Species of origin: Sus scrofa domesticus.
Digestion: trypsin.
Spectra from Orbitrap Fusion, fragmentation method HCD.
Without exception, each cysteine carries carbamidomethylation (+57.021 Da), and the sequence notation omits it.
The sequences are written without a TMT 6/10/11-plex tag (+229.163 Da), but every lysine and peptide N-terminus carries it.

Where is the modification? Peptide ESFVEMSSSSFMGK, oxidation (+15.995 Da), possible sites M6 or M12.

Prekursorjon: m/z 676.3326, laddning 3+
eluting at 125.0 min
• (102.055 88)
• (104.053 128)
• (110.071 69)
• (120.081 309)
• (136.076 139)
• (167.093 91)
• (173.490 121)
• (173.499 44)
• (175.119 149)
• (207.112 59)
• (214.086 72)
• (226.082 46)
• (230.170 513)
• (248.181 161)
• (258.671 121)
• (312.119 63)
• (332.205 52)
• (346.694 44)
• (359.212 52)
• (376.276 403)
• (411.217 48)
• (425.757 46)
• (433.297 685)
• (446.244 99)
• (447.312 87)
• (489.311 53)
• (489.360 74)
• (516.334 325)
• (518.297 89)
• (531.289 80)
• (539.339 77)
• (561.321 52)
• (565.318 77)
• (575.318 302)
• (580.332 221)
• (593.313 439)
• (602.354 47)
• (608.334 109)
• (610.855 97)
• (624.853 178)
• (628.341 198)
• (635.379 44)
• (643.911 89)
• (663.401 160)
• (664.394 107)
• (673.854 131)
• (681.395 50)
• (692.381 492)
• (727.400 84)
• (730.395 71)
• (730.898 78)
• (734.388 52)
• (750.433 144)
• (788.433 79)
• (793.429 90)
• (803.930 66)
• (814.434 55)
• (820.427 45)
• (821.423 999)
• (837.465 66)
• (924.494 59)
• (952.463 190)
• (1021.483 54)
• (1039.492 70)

There is a fit between y3 at 580.332, y4 at 727.400 and b6 at 952.463 and M12, and none between y3 at 580.332, y4 at 727.400 and b6 at 952.463 and M6. The modification lies on M12, hence ESFVEMSSSSFM[Oxidation]GK.

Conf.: 99%
Fragment annotation: {"102.055": "Imm-E", "104.053": "Imm-M", "120.081": "Imm-F", "230.170": "whole tag", "359.212": "b1", "376.276": "y1", "433.297": "y2", "446.244": "b2", "516.334": "y3-CH4SO", "565.318": "a3", "580.332": "y3", "593.313": "b3", "663.401": "y4-CH4SO", "692.381": "b4", "727.400": "y4", "750.433": "y5-CH4SO", "793.429": "a5", "814.434": "y5", "821.423": "b5", "837.465": "y6-CH4SO", "924.494": "y7-CH4SO", "952.463": "b6", "1021.483": "b7-H2O", "1039.492": "b7"}